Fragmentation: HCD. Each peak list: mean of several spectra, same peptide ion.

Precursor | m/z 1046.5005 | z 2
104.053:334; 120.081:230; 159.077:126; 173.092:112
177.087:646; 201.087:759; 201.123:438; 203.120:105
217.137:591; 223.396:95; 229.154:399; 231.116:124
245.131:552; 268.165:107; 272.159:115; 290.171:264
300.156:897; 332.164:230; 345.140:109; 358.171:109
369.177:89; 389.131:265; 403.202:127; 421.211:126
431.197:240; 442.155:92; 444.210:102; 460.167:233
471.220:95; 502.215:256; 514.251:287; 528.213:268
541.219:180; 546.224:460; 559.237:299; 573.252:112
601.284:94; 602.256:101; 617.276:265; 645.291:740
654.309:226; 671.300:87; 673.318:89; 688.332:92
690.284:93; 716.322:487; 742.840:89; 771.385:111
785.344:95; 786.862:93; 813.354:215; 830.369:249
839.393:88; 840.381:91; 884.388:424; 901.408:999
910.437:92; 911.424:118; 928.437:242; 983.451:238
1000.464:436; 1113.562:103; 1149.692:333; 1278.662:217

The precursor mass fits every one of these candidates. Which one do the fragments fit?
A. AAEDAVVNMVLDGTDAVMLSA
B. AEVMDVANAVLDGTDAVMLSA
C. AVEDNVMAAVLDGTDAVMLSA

Selected: B, AEVMDVANAVLDGTDAVMLSA.

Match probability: 99%
Peak labels: y2 +SA (177.087); y3 +L (290.171); y4 +M (421.211); b2 +AE (201.087); b3 +V (300.156); b4 +M (431.197); b5 +D (546.224); b6 +V (645.291); b7 +A (716.322); b8 +N (830.369); b9 +A (901.408); b11 +VL (1113.562); y2-H2O (159.077); y4-H2O (403.202); y7-H2O (688.332); b5-H2O (528.213); b8-NH3 (813.354); b9-NH3 (884.388); b10-NH3 (983.451); a2 (173.092); a3 (272.159); internal LS (201.123); internal VM-CO (203.120); internal ML-CO (217.137); internal VM (231.116); internal ML (245.131); internal MLS (332.164); internal GTDA (345.140); internal DGTD (389.131); immonium M (104.053)